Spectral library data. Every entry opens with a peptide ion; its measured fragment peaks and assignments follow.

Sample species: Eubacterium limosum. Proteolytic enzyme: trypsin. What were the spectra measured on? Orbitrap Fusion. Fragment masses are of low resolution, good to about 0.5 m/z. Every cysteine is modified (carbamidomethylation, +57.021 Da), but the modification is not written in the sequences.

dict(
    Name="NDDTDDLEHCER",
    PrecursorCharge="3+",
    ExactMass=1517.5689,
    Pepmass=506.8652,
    x=np.array([709.02, 707.80, 703.87, 702.91, 646.30, 645.39, 636.47, 587.67, 538.36, 537.27, 501.07, 498.64, 497.86, 496.25, 495.32, 491.04, 489.86, 489.01, 487.14, 486.27, 485.11, 481.86, 480.80, 479.87, 475.59, 474.66, 473.88, 472.66, 471.39, 466.91, 466.13, 463.04, 449.78, 439.44, 435.28, 422.18, 394.01, 393.03, 301.27, 230.06]),
    rel=np.array([0.05, 0.27, 0.05, 0.23, 0.14, 1.00, 0.04, 0.20, 0.06, 0.19, 0.51, 0.07, 0.11, 0.11, 0.67, 0.15, 0.29, 0.55, 0.04, 0.05, 0.04, 0.06, 0.06, 0.11, 0.07, 0.05, 0.04, 0.09, 0.05, 0.05, 0.05, 0.05, 0.04, 0.06, 0.04, 0.09, 0.05, 0.06, 0.04, 0.08]),
    ann=["", "", "", "y11++", "", "y10++", "", "y9++", "", "y8++", "p-H2O+++", "", "", "", "", "", "", "", "", "", "", "", "", "y7++", "", "", "", "", "", "", "", "", "", "", "", "y6++", "", "", "", "b2+"]
)
ID confidence: very strong, 99%